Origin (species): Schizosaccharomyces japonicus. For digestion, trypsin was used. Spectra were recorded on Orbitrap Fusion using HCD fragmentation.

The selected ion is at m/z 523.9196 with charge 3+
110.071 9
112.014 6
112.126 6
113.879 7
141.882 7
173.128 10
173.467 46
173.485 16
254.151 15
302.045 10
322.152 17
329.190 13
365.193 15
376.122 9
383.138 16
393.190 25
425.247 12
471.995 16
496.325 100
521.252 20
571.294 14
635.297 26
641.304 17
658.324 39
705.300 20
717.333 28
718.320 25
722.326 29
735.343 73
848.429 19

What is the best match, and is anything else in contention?
QVHPDTGISNQAM[Oxidation]R (99%)

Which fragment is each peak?
110.071 is immonium H, 322.152 is y2, 365.193 is b3, 393.190 is y3, 521.252 is y4, 571.294 is y5-CH4SO, 635.297 is y5, 658.324 is y6-CH4SO, 705.300 is y6-NH3, 717.333 is b7-H2O, 718.320 is b7-NH3, 722.326 is y6, 735.343 is b7, 848.429 is b8

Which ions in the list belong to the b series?
b3, b7 and b8.

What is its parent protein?
Histone H2B (htb1, B6K5G6), residues 46 to 59.